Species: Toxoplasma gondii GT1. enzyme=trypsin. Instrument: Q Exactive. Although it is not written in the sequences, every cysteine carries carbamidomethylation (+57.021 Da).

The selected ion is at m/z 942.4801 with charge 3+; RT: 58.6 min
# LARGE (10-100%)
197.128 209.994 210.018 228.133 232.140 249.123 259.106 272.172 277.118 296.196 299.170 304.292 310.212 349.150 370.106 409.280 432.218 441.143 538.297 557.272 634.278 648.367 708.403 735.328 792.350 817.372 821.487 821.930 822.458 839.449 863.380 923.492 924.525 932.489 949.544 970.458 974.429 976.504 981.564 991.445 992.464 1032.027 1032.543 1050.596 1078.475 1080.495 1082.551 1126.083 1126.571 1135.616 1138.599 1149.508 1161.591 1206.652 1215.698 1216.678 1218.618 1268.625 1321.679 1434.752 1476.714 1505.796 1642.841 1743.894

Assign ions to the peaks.
538.30: y4 | 708.40: y6 +GL | 821.49: y7 +L | 949.54: y8 +Q | 1135.62: y9 +W | 1206.65: y10 +A | 1321.68: y11 +D | 1434.75: y12 +L | 1505.80: y13 +A | 1642.84: y14 +H | 821.93: y14^2 | 1743.89: y15 +T | 1032.03: y18^2 +ATF | 1082.55: y19^2 +T | 1126.08: y20^2 +S | 1161.59: y21^2 +A | 1218.62: y22^2 +N | 277.12: b2 +EF | 259.11: b2-18 | 557.27: b5-18 | 817.37: b8-17 | 249.12: a2 | 299.17: internal-LNA

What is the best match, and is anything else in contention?
EFLNASTATFTHALDAWQLGLSIYR [99%]

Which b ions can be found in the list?
b2.

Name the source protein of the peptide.
Rhoptry protein ROP5 (TGGT1_308090, A0A125YX85), residues 431 to 455.

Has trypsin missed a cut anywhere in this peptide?
None.

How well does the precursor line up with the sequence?
The m/z should be 942.4801 in theory, so the error is 0.0 ppm.